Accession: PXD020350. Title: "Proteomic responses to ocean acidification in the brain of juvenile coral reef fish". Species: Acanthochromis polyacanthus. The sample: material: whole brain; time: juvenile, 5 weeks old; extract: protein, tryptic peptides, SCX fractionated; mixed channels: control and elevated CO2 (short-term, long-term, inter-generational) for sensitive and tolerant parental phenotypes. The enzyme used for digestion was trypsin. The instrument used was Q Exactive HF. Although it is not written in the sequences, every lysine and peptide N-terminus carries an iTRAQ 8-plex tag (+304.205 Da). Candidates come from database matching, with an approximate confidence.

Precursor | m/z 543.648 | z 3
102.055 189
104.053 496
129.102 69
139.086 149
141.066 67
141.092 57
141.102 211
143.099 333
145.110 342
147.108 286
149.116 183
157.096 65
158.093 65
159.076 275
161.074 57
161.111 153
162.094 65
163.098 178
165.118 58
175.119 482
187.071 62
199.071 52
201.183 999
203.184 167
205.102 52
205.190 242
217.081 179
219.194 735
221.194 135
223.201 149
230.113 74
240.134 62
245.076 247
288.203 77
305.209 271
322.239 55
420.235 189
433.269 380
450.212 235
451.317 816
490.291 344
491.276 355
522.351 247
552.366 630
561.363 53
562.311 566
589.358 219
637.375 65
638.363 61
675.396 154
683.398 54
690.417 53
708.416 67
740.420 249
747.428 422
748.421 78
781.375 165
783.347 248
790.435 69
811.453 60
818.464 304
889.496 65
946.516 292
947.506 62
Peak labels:
104.053 imm. M
230.113 int(TGA)
305.209 cleaved tag
433.269 b1
451.317 y1
490.291 b2
552.366 y2
561.363 a3
589.358 b3
683.398 y3
690.417 b4
740.420 y4
747.428 b5
811.453 y5
818.464 b6
889.496 b7
946.516 b8
Peptide: QGVTGAAGMTK [very high, 99%]
Formula: C55[13C]14H121N19[15N]2O21S
Probable co-eluting peptide: DAAINEADAK [z=3] - b2 491.276, y2 522.351, b3 562.311, y3 637.375, b4 675.396, y4 708.416